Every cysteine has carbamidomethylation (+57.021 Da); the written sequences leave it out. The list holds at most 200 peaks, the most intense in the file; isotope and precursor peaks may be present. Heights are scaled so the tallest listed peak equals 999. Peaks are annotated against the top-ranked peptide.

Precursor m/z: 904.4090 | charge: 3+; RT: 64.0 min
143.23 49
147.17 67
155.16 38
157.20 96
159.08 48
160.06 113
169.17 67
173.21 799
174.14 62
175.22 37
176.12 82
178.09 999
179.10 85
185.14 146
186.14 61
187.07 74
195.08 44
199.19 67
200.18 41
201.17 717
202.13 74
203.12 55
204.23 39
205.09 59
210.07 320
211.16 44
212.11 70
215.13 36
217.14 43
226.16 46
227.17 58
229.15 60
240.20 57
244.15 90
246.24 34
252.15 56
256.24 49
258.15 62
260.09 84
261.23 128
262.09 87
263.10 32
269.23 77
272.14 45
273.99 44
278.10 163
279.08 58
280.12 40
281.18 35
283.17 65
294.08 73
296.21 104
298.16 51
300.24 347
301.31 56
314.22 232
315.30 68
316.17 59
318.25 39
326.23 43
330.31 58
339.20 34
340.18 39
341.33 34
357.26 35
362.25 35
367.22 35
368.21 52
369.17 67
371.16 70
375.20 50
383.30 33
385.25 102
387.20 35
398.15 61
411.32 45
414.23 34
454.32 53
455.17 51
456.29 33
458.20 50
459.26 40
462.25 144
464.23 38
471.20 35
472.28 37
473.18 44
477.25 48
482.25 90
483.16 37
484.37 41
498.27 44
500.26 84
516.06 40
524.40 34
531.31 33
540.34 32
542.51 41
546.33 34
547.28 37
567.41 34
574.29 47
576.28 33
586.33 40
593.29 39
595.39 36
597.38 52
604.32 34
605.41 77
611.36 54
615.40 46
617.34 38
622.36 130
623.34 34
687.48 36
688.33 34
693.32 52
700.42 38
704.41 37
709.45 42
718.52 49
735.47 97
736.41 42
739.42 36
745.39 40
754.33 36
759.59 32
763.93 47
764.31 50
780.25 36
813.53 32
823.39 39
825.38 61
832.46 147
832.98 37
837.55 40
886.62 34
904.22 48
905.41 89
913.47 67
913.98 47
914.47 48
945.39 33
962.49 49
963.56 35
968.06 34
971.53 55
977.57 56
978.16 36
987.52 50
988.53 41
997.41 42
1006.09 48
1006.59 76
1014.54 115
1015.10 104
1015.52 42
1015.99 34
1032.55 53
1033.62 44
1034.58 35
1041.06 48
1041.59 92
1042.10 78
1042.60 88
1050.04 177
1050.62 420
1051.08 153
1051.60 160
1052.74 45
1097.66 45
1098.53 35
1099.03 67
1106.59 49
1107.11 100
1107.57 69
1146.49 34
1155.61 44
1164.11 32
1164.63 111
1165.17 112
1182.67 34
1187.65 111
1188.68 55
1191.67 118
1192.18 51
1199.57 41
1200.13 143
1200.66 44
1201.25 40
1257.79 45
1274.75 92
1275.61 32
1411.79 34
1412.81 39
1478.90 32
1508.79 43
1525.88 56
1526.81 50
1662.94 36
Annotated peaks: 147.17 is y1 +K, 261.23 is y2 +N, 318.25 is y3 +G, 375.20 is y4 +G, 462.25 is y5 +S, 622.36 is y6 +C, 735.47 is y7 +L, 1187.65 is y11, 1014.54 is y18++, 1050.04 is y19++ +A, 201.17 is b2 +SL, 314.22 is b3 +L, 385.25 is b4 +A, 500.26 is b5 +D, 244.15 is y2-NH3, 300.24 is y3-H2O, 296.21 is b3-H2O, 482.25 is b5-H2O, 173.21 is a2, 483.16 is b5-H2O isotope, 623.34 is y6 isotope, 736.41 is y7 isotope, 1188.68 is y11 isotope
First choice: SLLADIASDYHNHSHGEELCSGGNK
Chance of being right: 0.99
Mods: only the fixed ones
Molecular formula: C112H171N35O42S
Backbone bonds with an ion: 14 of 24
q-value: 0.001
Order taken from the database: S1-L2, S8-S14, H15-E18

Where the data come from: Protease for the digest: trypsin. Which fragmentation method? HCD. Fragment masses are of low resolution, good to about 0.5 m/z.